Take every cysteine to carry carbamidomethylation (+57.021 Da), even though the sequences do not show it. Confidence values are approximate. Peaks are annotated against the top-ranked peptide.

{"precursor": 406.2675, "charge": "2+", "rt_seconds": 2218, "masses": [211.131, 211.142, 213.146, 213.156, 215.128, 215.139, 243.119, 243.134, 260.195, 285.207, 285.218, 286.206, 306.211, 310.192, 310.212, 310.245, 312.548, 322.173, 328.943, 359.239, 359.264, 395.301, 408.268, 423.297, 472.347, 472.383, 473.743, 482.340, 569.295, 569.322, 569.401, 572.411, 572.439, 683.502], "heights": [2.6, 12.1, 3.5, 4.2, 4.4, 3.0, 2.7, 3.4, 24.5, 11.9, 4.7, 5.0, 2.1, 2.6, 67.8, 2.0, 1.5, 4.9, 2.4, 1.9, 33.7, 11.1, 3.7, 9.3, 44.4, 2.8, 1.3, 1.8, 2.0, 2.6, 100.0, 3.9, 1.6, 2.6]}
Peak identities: {"y5": 569.401, "internal PLV": 310.212, "y4": 472.347, "y3": 359.264, "y2": 260.195, "internal LP": 211.142, "y5++": 285.207, "internal LPLV": 423.297, "b3-H2O": 322.173, "b2": 243.134, "a2": 215.139}
Top candidate: ELPLVIK
Confidence: 98%
Chemical formula: C39H70N8O10 | Error: -1.3 ppm | Intensity explained: 81% | Backbone bonds with an ion: 4 of 6 | From protein: Translation initiation factor IF-2 (infB, Q9AC25) | Neutral mass: 810.520 Da | Order not fixed by the main ion series: E1-L2, I6-K7

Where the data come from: Organism of origin: Caulobacter vibrioides NA1000. The sample: strain: NA1000; medium: PYE. Enzyme: trypsin. Acquisition was done on timsTOF Pro.